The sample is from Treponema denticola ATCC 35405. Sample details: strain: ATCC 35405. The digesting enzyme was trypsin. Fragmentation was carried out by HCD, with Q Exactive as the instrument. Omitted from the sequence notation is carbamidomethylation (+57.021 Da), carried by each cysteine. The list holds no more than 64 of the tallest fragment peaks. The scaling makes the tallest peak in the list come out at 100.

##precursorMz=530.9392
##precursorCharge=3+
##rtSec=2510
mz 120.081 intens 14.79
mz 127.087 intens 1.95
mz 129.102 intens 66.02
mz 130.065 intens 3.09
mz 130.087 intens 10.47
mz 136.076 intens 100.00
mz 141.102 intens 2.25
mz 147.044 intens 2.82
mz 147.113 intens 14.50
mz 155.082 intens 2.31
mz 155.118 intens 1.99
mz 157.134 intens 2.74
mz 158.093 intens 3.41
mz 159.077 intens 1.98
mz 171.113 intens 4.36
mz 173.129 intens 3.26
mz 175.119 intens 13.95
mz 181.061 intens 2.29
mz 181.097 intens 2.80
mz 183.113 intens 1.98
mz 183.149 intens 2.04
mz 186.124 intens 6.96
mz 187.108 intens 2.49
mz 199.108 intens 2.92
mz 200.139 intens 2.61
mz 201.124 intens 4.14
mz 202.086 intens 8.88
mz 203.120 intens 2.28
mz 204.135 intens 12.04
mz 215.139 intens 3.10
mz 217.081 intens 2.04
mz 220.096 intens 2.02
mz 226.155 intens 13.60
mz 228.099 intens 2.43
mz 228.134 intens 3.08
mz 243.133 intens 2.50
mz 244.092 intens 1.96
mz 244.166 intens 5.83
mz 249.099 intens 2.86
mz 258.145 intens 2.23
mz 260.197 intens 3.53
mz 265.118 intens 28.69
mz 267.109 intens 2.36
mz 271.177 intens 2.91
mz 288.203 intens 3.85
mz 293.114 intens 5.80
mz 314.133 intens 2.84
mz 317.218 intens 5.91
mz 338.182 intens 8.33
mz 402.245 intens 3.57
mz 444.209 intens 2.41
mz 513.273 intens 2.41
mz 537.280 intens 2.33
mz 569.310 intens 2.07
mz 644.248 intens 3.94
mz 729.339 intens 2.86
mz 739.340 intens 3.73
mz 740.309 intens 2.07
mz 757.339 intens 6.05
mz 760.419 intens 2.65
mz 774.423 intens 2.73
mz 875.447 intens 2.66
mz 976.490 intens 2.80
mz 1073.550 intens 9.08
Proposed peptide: YEPKPTDSENLIGK - 0.99
PTMs: none | Chemical formula: C70H111N17O25 | Calculated monoisotopic mass: 1589.7937 Da | Error: +1.3 ppm | Bonds covered: 8 of 13 | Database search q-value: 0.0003 | From protein: TPR domain protein (TDE_1092, Q73NR0) | Protein's organism: Treponema denticola
Peak annotations: 129.10 is y1-H2O, 130.09 is y1-NH3, 136.08 is immonium Y, 147.11 is y1, 171.11 is int. IG, 181.10 is int. PT-H2O, 186.12 is y2-H2O, 187.11 is y2-NH3, 199.11 is int. PT, 200.14 is int. NL-CO, 204.14 is y2, 217.08 is int. TD, 226.16 is int. PK, 228.13 is int. NL, 244.09 is int. EN, 265.12 is a2, 293.11 is b2, 314.13 is int. PTD, 317.22 is y3, 444.21 is int. SENL, 537.28 is y10 2+, 644.25 is int. PTDSEN, 760.42 is y7, 875.45 is y8, 976.49 is y9, 1073.55 is y10